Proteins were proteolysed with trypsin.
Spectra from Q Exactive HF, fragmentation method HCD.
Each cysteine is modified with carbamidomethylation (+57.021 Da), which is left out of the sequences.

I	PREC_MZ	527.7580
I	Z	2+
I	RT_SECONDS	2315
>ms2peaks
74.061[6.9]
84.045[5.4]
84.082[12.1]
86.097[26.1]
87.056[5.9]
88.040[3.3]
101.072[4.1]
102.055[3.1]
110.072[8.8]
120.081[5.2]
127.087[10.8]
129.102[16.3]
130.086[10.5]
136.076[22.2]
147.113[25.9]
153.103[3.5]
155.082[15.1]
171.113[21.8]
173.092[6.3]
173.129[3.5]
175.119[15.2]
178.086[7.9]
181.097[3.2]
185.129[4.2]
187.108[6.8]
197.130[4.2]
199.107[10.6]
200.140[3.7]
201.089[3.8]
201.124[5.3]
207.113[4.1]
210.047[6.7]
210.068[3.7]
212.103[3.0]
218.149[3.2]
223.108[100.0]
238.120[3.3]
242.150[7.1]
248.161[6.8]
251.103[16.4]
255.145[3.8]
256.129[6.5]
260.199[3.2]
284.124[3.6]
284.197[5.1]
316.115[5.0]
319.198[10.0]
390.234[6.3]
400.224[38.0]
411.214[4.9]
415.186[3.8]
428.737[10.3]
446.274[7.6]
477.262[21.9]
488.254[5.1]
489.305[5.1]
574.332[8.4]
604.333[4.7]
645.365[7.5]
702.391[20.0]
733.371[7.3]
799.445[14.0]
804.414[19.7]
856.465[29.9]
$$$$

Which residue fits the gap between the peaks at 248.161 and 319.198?
Taking the difference yields 71.037, in agreement with alanine (A), residue mass 71.037.

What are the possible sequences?
SYAEDVAATK [confident, 99%]

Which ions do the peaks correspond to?
147.113 y1, 248.161 y2, 319.198 y3, 390.234 y4, 489.305 y5, 604.333 y6, 733.371 y7, 804.414 y8, 251.103 b2, 129.102 y1-H2O, 130.086 y1-NH3, 223.108 a2, 242.150 int VAA, 316.115 int AED, 415.186 int AEDV, 74.061 immonium T, 84.045 immonium E-H2O, 84.082 immonium K-NH3, 88.040 immonium D, 102.055 immonium E, 136.076 immonium Y

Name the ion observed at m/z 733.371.
The signal at m/z 733.371 is annotated y7: the last 7 residues (EDVAATK), charge 1+.

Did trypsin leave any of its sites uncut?
Zero missed sites.